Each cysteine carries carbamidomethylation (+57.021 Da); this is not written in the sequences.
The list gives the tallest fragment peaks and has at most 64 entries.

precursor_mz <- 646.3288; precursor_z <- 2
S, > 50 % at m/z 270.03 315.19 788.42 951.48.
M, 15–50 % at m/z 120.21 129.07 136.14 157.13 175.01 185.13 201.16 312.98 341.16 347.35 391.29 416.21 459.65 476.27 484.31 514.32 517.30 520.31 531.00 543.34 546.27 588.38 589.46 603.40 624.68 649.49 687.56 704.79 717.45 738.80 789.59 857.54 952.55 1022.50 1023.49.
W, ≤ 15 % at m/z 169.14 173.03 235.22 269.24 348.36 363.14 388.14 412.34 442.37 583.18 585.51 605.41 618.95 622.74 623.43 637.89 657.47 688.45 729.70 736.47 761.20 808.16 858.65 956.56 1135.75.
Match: GVIAYAEASDPAK
Assignment confidence: very high
Chemical formula: C57H90N14O20
Monoisotopic mass: 1290.6456 Da
Backbone bonds with an ion: 8 of 12
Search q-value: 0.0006
Source protein: Tungsten-containing formylmethanofuran dehydrogenase, subunit B (Mext_1827, A0ABF7PFG9)
Peak identities:
y3: 315.19
y5: 517.30
y6: 588.38
y7: 717.45
y8: 788.42
y9: 951.48
y10: 1022.50
b2: 157.13
b3: 270.03
b4: 341.16
y2-NH3: 201.16
a2: 129.07
y9++ or a5: 476.27
Y immonium: 136.14
y8 M+1: 789.59
y9 M+1: 952.55

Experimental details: Species of origin: Methylorubrum extorquens PA1. The protein sample was treated with trypsin for digestion. Peptides were fragmented with HCD and the spectra were recorded on Orbitrap Fusion. Fragment masses are of low resolution, good to about 0.5 m/z.